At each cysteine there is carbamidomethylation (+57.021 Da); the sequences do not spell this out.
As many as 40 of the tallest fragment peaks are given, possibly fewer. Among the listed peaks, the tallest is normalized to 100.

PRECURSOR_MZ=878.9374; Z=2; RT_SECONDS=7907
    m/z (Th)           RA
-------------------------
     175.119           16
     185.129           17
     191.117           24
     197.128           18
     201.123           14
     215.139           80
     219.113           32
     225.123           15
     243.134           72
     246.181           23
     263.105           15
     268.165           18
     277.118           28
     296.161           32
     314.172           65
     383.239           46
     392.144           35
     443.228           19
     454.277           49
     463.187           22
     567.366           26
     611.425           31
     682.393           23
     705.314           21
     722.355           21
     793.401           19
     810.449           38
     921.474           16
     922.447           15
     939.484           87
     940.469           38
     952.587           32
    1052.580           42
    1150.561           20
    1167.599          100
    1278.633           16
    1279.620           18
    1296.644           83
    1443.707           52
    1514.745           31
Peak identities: 246.181 -> y2 +VK | 383.239 -> y3 +H | 454.277 -> y4 +A | 567.366 -> y5 +I | 682.393 -> y6 +D | 810.449 -> y7 +Q | 939.484 -> y8 +E | 1052.580 -> y9 +I | 1167.599 -> y10 +D | 1296.644 -> y11 +E | 1443.707 -> y12 +F | 722.355 -> y12++ | 1514.745 -> y13 +A | 243.134 -> b2 +EL | 314.172 -> b3 +A | 705.314 -> b6 +FED | 921.474 -> y8-H2O | 922.447 -> y8-NH3 | 1150.561 -> y10-NH3 | 1278.633 -> y11-H2O | 1279.620 -> y11-NH3 | 225.123 -> b2-H2O | 296.161 -> b3-H2O | 443.228 -> b4-H2O | 215.139 -> a2 | 185.129 -> LA internal | 191.117 -> AF-CO internal | 219.113 -> AF internal | 277.118 -> FE internal | 392.144 -> FED internal
Hits:
#1 ELAFEDIEQDIAHVK (99%)
Mass error: -4.4 ppm | Bonds covered: 12 of 14 | Observed mass: 1755.860 Da

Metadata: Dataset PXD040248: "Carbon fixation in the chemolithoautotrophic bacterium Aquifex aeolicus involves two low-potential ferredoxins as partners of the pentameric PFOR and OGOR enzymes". The analysed material came from Aquifex aeolicus. Experimental condition: strain: VF5; material: cells; medium: SME mineral medium with thiosulfate under H2/CO2; time: late exponential phase; extract: total protein extract (5% SDS), S-Trap digestion. The peptides result from digestion with trypsin. Spectra from Q Exactive, fragmentation method HCD.